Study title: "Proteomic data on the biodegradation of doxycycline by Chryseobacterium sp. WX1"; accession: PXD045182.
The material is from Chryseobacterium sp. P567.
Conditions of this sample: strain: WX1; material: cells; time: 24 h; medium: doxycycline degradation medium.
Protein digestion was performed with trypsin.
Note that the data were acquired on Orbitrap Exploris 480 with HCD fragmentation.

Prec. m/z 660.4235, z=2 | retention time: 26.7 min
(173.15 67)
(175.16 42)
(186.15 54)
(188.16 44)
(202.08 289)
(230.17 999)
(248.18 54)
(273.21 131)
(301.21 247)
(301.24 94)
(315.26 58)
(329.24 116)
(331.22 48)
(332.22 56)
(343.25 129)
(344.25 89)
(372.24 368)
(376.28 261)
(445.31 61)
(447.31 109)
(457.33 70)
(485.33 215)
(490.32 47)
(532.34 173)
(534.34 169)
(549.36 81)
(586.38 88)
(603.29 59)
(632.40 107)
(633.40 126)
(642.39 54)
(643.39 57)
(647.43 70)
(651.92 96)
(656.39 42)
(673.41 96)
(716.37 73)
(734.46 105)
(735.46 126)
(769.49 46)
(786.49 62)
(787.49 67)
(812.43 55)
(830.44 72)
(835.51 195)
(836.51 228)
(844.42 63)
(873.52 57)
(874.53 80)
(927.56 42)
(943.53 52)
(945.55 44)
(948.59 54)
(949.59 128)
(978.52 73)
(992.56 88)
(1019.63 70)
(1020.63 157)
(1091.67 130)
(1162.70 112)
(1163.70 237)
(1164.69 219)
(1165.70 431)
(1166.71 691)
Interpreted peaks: 230.17 is tag ion, 273.21 is a1, 301.21 is b1, 344.25 is a2, 372.24 is b2, 376.28 is y1, 447.31 is y2, 457.33 is a3, 485.33 is b3, 534.34 is y3, 586.38 is b4, 647.43 is y4, 673.41 is b5, 734.46 is y5, 786.49 is b6, 835.51 is y6, 873.52 is b7, 948.59 is y7, 1019.63 is y8
Best match: [TMT6plex]-AAITSLSAK[TMT6plex], 0.90
Modifications: a TMT 6/10/11-plex tag on the N-terminus and a TMT 6/10/11-plex tag on K9 | Elemental formula: C53[13C]8H108N12[15N]2O17 | Calculated monoisotopic mass: 1318.8226 Da | Error: +7.5 ppm | Share of listed intensity explained: 40% | Neutral mass: 1318.832 Da | Termini: one end was not made by the enzyme